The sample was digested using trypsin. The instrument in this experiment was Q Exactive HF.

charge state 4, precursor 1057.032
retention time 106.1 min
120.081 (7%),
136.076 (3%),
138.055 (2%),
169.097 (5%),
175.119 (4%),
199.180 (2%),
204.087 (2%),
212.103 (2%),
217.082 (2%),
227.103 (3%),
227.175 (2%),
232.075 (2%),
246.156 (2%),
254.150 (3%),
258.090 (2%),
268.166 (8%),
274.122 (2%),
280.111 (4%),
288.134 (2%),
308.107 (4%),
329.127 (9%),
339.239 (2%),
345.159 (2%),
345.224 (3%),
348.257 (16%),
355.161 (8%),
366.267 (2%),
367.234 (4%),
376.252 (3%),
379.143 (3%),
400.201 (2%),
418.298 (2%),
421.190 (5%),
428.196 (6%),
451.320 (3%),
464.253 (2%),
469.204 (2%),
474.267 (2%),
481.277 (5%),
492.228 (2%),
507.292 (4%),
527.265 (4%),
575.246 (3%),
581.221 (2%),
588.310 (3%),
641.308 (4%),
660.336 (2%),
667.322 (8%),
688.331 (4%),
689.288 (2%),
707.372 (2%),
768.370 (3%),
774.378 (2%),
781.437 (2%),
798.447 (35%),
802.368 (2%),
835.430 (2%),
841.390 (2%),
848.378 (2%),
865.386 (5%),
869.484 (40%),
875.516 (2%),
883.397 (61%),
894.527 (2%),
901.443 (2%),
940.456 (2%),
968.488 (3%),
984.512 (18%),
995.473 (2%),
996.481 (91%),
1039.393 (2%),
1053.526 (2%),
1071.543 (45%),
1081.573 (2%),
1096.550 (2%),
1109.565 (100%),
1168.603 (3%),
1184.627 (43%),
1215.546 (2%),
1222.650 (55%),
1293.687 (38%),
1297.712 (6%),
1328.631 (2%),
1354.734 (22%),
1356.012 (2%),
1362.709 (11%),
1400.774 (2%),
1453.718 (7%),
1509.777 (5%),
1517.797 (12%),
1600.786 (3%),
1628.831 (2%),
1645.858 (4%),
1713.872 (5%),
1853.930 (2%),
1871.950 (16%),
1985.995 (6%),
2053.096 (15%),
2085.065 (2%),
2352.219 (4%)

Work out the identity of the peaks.
120.081 = imm F; 136.076 = imm Y; 169.097 = internal-PA; 175.119 = y1; 199.180 = internal-LL-28; 212.103 = internal-NP; 217.082 = internal-TD; 227.103 = internal-PE; 227.175 = internal-LL; 232.075 = internal-AC(cam); 246.156 = y2; 258.090 = internal-C(cam)P; 268.166 = internal-PAV; 274.122 = internal-IC(cam); 280.111 = internal-C(cam)F-28; 308.107 = internal-C(cam)F; 329.127 = internal-C(cam)PA; 345.159 = internal-LAC(cam); 345.224 = y3; 348.257 = a1; 355.161 = internal-PEQ; 367.234 = internal-PAVV; 376.252 = b1; 379.143 = internal-AC(cam)F; 421.190 = internal-C(cam)FI; 428.196 = internal-C(cam)PAV; 469.204 = internal-NPEQ; 474.267 = y4; 481.277 = internal-PAVVN; 492.228 = internal-LAC(cam)F; 507.292 = b2; 527.265 = y10-18^2+; 575.246 = internal-PEQYG; 581.221 = internal-C(cam)FIC(cam); 588.310 = y5; 667.322 = b3; 688.331 = internal-PEQYGI; 768.370 = b4; 798.447 = y7; 865.386 = b5-18; 869.484 = y8; 883.397 = b5; 968.488 = a6; 984.512 = y9; 996.481 = b6; 1053.526 = y10-18; 1071.543 = y10; 1081.573 = a7; 1109.565 = b7; 1184.627 = y11; 1222.650 = b8; 1293.687 = b9; 1297.712 = y12; 1354.734 = y13; 1453.718 = b10; 1517.797 = y14; 1600.786 = b11; 1628.831 = y15-17; 1645.858 = y15; 1713.872 = b12; 1853.930 = y17-18; 1871.950 = y17; 1985.995 = y18; 2085.065 = y19; 2352.219 = y22

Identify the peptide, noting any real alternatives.
1. (tmtpro)-AMC(cam)TDLLLAC(cam)FIC(cam)PAVVNPEQYGIISDAPINEVAR | confident